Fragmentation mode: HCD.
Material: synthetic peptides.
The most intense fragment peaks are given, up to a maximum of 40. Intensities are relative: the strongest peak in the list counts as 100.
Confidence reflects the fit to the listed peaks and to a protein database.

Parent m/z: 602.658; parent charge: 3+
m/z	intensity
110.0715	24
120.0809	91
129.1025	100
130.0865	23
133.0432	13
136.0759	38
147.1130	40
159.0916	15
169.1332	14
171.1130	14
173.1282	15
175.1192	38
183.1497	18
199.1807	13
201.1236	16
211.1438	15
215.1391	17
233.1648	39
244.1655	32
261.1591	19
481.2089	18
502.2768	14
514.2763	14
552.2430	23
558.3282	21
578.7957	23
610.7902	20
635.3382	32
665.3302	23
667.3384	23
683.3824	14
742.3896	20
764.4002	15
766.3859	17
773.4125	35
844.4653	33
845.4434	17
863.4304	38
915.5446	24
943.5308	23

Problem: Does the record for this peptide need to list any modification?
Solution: Yes, carbamidomethylation on C14.

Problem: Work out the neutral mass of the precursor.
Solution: 1804.952 Da, obtained as 3 × (m/z − 1.00728).

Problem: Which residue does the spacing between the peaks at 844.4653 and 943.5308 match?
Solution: The spacing comes out at 99.0655. That corresponds to valine (V), residue mass 99.0684.

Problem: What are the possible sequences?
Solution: FLALRDQVPTLASC[+57.0215]SK
Estimated confidence: 99%

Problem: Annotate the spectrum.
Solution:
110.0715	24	n/a
120.0809	91	immonium F
129.1025	100	y1-H2O
130.0865	23	y1-NH3
133.0432	13	immonium C(cam)
136.0759	38	n/a
147.1130	40	y1
159.0916	15	n/a
169.1332	14	n/a
171.1130	14	n/a
173.1282	15	n/a
175.1192	38	n/a
183.1497	18	n/a
199.1807	13	n/a
201.1236	16	n/a
211.1438	15	n/a
215.1391	17	internal TL
233.1648	39	a2
244.1655	32	n/a
261.1591	19	b2
481.2089	18	y4
502.2768	14	n/a
514.2763	14	n/a
552.2430	23	y5
558.3282	21	n/a
578.7957	23	n/a
610.7902	20	n/a
635.3382	32	n/a
665.3302	23	y6
667.3384	23	n/a
683.3824	14	n/a
742.3896	20	n/a
764.4002	15	y14-H2O++
766.3859	17	y7
773.4125	35	y14++
844.4653	33	b7
845.4434	17	n/a
863.4304	38	y8
915.5446	24	a8
943.5308	23	b8